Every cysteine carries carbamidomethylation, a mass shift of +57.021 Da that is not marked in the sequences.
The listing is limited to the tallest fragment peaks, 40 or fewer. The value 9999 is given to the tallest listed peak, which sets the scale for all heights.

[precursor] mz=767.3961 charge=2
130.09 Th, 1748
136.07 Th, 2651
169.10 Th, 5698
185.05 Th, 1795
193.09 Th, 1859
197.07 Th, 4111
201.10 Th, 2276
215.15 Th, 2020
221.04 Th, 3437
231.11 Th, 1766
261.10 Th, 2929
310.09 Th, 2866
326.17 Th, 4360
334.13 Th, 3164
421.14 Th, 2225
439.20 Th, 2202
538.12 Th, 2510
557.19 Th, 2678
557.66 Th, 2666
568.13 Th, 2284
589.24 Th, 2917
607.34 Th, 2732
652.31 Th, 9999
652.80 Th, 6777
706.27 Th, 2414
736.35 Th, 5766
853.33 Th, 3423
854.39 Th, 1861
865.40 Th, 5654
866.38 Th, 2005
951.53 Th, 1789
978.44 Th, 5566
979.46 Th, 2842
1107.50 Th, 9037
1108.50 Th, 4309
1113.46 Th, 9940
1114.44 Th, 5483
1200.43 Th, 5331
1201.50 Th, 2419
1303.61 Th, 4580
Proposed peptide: ETPVELEFSQINK (confident)
Elemental formula: C68H108N16O24
Calculated monoisotopic mass: 1532.7722 Da
Intensity explained: 43%
Cleavages seen: 7 of 12
Measured neutral mass: 1532.778 Da
Order not shown by the fragments: E1-T2, P3-V4, S9-I11, N12-K13
Peak identities:
130.09 Th, 1748 y1-NH3+
136.07 Th, 2651 unknown
169.10 Th, 5698 unknown
185.05 Th, 1795 unknown
193.09 Th, 1859 unknown
197.07 Th, 4111 unknown
201.10 Th, 2276 unknown
215.15 Th, 2020 unknown
221.04 Th, 3437 unknown
231.11 Th, 1766 b2+
261.10 Th, 2929 y2+
310.09 Th, 2866 b3-H2O+
326.17 Th, 4360 unknown
334.13 Th, 3164 unknown
421.14 Th, 2225 unknown
439.20 Th, 2202 unknown
538.12 Th, 2510 b5-H2O+
557.19 Th, 2678 unknown
557.66 Th, 2666 unknown
568.13 Th, 2284 unknown
589.24 Th, 2917 y5+
607.34 Th, 2732 unknown
652.31 Th, 9999 y11++
652.80 Th, 6777 unknown
706.27 Th, 2414 unknown
736.35 Th, 5766 y6+
853.33 Th, 3423 unknown
854.39 Th, 1861 unknown
865.40 Th, 5654 y7+
866.38 Th, 2005 y7+ isotope
951.53 Th, 1789 unknown
978.44 Th, 5566 y8+
979.46 Th, 2842 y8+ isotope
1107.50 Th, 9037 y9+
1108.50 Th, 4309 y9+ isotope
1113.46 Th, 9940 unknown
1114.44 Th, 5483 unknown
1200.43 Th, 5331 unknown
1201.50 Th, 2419 unknown
1303.61 Th, 4580 y11+

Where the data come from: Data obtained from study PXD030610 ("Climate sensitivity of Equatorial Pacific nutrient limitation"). 100–120 l seawater filtered on 3 µm and 0.2 µm filters; SDS/HEPES extraction, magnetic bead (SP3) cleanup, trypsin digestion; C18 nanoLC, 100-min gradient, Orbitrap Fusion DDA with ion-trap MS/MS; label-free spectral counting. Sample conditions: organism: marine plankton community; material: filtered near-surface seawater particles. Digestion protease: trypsin. Run on Orbitrap Fusion. Fragment masses are of low resolution, good to about 0.5 m/z.